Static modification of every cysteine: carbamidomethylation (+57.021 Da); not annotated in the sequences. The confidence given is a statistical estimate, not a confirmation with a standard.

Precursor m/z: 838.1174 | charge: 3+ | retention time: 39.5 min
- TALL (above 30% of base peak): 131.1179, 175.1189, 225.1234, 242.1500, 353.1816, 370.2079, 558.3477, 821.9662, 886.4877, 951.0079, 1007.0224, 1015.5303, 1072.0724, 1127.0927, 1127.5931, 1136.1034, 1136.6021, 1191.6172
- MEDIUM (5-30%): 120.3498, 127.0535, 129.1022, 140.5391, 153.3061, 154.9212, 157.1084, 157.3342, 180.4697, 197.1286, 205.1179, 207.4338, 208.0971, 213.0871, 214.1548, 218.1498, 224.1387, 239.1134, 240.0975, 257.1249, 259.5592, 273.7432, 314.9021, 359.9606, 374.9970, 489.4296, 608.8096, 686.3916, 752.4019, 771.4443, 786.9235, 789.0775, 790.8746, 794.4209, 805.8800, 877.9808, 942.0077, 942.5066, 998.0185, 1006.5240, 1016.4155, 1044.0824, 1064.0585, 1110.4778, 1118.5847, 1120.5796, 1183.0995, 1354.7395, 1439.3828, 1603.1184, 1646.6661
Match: LQQIEEETGLTIEQVKDINRR
P(correct): 0.99
PTMs: none
Calculated mass: 2511.3293 Da
Bonds covered: 10 of 20
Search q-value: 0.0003
Protein's organism: Escherichia coli
What each peak is:
- y17^2, 1015.5303
- y19^2+i, 1136.6021
- y18^2, 1072.0724
- b2, 242.1500
- y19-NH3^2, 1127.5931
- y14^2, 821.9662
- y17-NH3^2, 1007.0224
- y4, 558.3477
- y16^2, 951.0079
- y19^2, 1136.1034
- b3, 370.2079
- y15^2, 886.4877
- y19-H2O^2, 1127.0927
- y1, 175.1189
- b2-NH3, 225.1234
- y20-NH3^2, 1191.6172
- b3-NH3, 353.1816
- a2, 214.1548
- y17-H2O^2, 1006.5240
- y13^2, 771.4443
- y15-NH3^2, 877.9808
- y16-H2O^2+i, 942.5066
- y11-NH3, 1354.7395
- y11^2, 686.3916
- int QQ, 257.1249
- y16-H2O^2, 942.0077
- b2-H2O, 224.1387
- y1-H2O, 157.1084

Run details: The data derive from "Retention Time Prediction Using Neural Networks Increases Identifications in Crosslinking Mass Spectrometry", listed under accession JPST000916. organism=Escherichia coli. Sample conditions: material: Fanconi anaemia monoubiquitin ligase complex; extract: SCX fractionation; fraction: SCX 25 to 28. Proteins were proteolysed with trypsin. Instrument = Q Exactive.